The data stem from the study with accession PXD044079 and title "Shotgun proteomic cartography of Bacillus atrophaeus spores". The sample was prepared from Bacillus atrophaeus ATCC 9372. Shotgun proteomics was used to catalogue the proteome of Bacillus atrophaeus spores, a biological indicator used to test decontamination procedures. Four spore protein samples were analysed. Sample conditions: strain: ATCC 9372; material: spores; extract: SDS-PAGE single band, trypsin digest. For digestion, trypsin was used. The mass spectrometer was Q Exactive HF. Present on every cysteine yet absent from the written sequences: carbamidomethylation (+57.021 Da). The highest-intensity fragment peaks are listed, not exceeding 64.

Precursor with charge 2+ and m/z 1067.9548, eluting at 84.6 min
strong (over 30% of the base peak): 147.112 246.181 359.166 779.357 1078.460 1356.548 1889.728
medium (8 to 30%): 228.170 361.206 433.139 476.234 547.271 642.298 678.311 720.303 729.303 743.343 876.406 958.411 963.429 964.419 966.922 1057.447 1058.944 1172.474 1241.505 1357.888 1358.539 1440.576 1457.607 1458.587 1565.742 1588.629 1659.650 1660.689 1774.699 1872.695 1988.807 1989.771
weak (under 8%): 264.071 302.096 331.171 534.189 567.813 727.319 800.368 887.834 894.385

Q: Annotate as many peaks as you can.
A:
147.112,y1 +K
246.181,y2 +V
361.206,y3 +D
476.234,y4 +D
547.271,y5 +A
678.311,y6 +M
779.357,y7 +T
894.385,y8 +D
1057.447,y9 +Y
1172.474,y10 +D
966.922,y16^2
359.166,b3 +SDR
642.298,b5 +PW
743.343,b6 +T
800.368,b7 +G
963.429,b8 +Y
1078.460,b9 +D
1356.548,b11 +YD
729.303,b12^2 +T
1588.629,b13 +M
1774.699,b15 +AD
1889.728,b16 +D
1988.807,b17 +V
228.170,y2-18
958.411,y16-17^2
1440.576,b12-17
1872.695,b16-17
331.171,a3
1058.944,precursor-18^2
302.096,int(ADD)
433.139,int(MADD)

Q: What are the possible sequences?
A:
1. SDRPWTGYDYDTMADDVK - 99%

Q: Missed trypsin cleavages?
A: None.

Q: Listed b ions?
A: b3, b5, b6, b7, b8, b9, b11, b12, b13, b15, b16 and b17.